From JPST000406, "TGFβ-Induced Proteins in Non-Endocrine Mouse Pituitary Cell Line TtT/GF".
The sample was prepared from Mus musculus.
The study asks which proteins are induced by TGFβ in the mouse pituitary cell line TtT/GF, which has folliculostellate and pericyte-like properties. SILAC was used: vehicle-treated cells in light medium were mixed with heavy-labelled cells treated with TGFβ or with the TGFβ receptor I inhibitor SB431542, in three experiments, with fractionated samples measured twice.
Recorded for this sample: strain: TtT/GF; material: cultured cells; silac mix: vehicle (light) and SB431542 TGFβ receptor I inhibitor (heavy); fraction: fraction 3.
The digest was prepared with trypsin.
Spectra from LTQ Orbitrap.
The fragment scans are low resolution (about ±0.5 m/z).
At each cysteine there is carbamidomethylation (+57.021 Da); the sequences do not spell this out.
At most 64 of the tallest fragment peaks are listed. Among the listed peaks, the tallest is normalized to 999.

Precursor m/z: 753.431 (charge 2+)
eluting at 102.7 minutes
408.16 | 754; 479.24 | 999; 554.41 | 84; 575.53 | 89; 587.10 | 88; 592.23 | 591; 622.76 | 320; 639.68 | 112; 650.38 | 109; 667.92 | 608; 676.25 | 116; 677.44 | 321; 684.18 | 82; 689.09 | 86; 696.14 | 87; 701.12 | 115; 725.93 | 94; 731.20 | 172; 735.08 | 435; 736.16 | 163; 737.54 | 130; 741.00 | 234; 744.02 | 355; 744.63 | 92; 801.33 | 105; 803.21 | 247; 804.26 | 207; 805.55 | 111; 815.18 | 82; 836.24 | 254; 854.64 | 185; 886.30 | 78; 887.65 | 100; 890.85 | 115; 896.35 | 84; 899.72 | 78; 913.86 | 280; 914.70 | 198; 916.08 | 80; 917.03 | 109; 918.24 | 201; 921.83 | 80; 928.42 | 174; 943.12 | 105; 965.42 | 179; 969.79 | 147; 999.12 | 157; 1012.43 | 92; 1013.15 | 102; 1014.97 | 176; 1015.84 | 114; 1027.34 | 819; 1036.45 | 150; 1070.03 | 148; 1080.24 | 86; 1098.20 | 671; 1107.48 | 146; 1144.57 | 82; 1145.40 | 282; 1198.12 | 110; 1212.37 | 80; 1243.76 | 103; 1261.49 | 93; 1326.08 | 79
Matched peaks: [(408.16, "y(3)"), (479.24, "y(4)"), (554.41, "y(10)++"), (592.23, "y(5)"), (744.02, "prec-H2O++"), (801.33, "b(8)"), (836.24, "y(7)"), (886.30, "a(9)"), (896.35, "b(9)-H2O"), (965.42, "y(8)"), (1027.34, "b(10)"), (1036.45, "y(9)"), (1107.48, "y(10)"), (1212.37, "b(12)")]
First choice: VGIEAAEMLLANLR[+6.0201]
Chance of being right: 99%
PTMs: a heavy SILAC label on R14
Formula: C59[13C]6H114N18O20S
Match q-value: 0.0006
Residues whose order the peaks leave open: V1-E4, L13-R14